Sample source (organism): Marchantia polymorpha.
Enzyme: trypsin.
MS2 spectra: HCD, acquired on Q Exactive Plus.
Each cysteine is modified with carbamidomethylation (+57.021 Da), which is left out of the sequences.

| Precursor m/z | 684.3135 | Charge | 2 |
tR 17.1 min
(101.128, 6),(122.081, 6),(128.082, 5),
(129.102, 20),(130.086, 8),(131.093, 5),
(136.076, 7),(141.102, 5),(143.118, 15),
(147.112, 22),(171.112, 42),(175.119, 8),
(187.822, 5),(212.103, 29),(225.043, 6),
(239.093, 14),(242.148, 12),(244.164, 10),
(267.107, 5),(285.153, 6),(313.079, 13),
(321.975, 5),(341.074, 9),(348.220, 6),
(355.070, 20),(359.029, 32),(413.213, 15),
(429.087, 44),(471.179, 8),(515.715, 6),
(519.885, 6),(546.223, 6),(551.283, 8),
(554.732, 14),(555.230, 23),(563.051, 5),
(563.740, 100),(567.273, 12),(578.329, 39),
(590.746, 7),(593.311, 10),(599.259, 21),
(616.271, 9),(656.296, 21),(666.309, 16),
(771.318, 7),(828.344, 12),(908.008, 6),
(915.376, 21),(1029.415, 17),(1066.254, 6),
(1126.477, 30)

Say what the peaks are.
147.112 -> y1, 413.213 -> y3, 656.296 -> y6, 771.318 -> y7, 828.344 -> y8, 915.376 -> y9, 1029.415 -> y10, 1126.477 -> y11, 563.740 -> y11^2+, 599.259 -> y12^2+, 171.112 -> b2, 242.148 -> b3, 129.102 -> y1-H2O, 130.086 -> y1-NH3, 554.732 -> y11-H2O^2+, 555.230 -> y11-NH3^2+, 590.746 -> y12-NH3^2+, 143.118 -> a2, 212.103 -> int(PN), 267.107 -> int(HE), 471.179 -> int(PNSGN[Deamidated])

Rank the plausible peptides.
GLAPNSGN[Deamidated]GADHEK (prob. 0.99)

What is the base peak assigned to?
What appears at m/z 563.740 is y11^2+, namely the last 11 residues (PNSGNGADHEK), charge 2+.

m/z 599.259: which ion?
Ion y12^2+ is the peak at m/z 599.259: the last 12 residues (APNSGNGADHEK), charge 2+.

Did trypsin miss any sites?
No, none.

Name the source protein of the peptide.
CS domain-containing protein (AXG93_4697s1080, A0A176VQ92), residues 177 to 190.